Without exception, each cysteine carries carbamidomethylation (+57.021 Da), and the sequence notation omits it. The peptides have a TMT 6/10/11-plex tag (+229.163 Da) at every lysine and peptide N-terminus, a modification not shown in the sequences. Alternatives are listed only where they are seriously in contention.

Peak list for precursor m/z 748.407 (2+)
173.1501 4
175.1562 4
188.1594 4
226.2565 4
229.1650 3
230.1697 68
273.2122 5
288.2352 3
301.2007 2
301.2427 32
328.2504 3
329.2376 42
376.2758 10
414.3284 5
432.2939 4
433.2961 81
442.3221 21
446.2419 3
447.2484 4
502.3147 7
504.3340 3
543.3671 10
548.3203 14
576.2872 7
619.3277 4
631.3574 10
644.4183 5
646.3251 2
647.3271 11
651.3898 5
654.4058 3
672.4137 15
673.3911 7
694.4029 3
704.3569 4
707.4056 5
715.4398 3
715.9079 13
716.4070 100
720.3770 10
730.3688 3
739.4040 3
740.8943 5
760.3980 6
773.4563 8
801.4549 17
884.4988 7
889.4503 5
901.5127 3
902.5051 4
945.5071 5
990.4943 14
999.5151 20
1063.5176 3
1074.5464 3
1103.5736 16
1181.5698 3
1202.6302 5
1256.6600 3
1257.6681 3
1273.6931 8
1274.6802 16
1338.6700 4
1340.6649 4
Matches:
* VITEEM[Oxidation]N[Deamidated]GK: 99%
Chemical formula: C58[13C]8H112N12[15N]2O22S
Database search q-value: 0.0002
Protein match: Band 4.1-like protein 2 (EPB41L2, O43491)
Measured neutral mass: 1494.799 Da
Stretches of unproven order: none
Labelled peaks: 376.28 [y1], 433.30 [y2], 548.32 [y3], 329.24 [b1], 442.32 [b2], 543.37 [b3], 672.41 [b4], 801.45 [b5], 1063.52 [b7], 631.36 [y4-CH4SO], 760.40 [y5-CH4SO], 889.45 [y6-CH4SO], 990.49 [y7-CH4SO], 1103.57 [y8-CH4SO], 654.41 [b4-H2O], 999.52 [b7-CH4SO], 301.24 [a1], 414.33 [a2], 644.42 [a4], 773.46 [a5], 716.41 [parent-CH4SO²⁺], 739.40 [parent-H2O²⁺], 230.17 [whole tag]

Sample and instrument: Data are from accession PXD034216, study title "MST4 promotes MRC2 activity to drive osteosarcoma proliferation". The origin of the sample is Homo sapiens. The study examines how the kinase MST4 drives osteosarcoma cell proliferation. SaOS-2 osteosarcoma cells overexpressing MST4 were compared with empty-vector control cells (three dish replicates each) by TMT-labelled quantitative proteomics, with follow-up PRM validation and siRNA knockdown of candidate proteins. Conditions of this sample: strain: SaOS-2; material: osteosarcoma cells; tmt mix: MST4 overexpression and empty vector control, three replicates each. Peptides were generated by digestion with trypsin. Data were collected with HCD fragmentation on Orbitrap Fusion.